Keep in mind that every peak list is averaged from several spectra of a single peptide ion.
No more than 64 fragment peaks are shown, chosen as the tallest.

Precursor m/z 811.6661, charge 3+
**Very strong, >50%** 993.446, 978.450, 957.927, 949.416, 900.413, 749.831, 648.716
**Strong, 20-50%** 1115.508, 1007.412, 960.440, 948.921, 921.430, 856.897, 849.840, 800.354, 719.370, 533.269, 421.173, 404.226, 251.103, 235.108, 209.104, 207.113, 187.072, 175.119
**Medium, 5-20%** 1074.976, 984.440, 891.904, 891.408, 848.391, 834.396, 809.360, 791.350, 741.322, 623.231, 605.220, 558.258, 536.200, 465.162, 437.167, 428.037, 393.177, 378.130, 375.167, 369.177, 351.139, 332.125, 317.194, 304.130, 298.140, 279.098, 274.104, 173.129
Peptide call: ADYADSLT[Phospho]ENGTHGSDSVESAAR (0.50); or ADYADSLTENGT[Phospho]HGSDSVESAAR (0.45)
The peaks do not settle the modification site.
Protein: Nucleoside diphosphate kinase (ndk, P0A763)
Fragment annotation, taking the likeliest candidate: 175.119 y1+, 187.072 b2+, 207.113 internal YA-CO, 235.108 internal YA, 251.103 internal DY-CO, 274.104 internal ADS, 279.098 internal DY, 317.194 y3+, 332.125 b3-H2O+, 393.177 a4+, 404.226 y4+, 421.173 b4+, 437.167 internal YADS, 465.162 internal DYAD, 533.269 y5+, 536.200 b5+, 558.258 y11++, 605.220 b6-H2O+, 623.231 b6+, 719.370 y7+, 749.831 y15-H2O++, 800.354 y16-H3PO4++, 834.396 y8+, 856.897 y17-H3PO4++, 900.413 y18-H3PO4++, 921.430 y9+, 957.927 y19-H3PO4++, 960.440 y10-H2O+, 978.450 y10+, 993.446 y20-H3PO4++, 1074.976 y21-H3PO4++, 1115.508 y11+

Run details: Organism of origin: Escherichia coli. For these spectra the fragmentation method was HCD.